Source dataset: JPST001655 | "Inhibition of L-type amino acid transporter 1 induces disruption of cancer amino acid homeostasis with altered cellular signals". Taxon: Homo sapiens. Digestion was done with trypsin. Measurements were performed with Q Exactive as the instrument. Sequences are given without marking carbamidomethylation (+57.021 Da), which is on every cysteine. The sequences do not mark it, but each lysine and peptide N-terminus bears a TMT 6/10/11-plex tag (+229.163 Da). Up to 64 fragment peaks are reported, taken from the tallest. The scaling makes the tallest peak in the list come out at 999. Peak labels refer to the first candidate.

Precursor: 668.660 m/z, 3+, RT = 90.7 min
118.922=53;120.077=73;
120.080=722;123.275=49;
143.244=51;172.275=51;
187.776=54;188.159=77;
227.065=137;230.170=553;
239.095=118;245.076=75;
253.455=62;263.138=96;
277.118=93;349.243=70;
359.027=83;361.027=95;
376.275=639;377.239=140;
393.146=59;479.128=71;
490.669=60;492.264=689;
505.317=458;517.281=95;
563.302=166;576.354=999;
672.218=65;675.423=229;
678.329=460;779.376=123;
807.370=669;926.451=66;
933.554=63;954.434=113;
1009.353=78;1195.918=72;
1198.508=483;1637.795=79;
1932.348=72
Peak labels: 376.275 [y1], 505.317 [y2], 576.354 [y3], 675.423 [y4], 377.239 [b1], 492.264 [b2], 563.302 [b3], 678.329 [b4], 807.370 [b5], 954.434 [b6], 1198.508 [b8], 349.243 [a1], 779.376 [a5], 227.065 [internal DE-H2O], 245.076 [internal DE], 277.118 [internal EF], 120.080 [immonium F], 230.170 [intact tag]
Proposed sequence: FN(+0.98)ADEFEDMVAEK (prob. 99%)
Modified residues: deamidation on N2
Formula: C83[13C]8H136N16[15N]2O30S
Monoisotopic mass: 2002.9600 Da
Organism: Homo sapiens
Precursor neutral mass: 2002.958 Da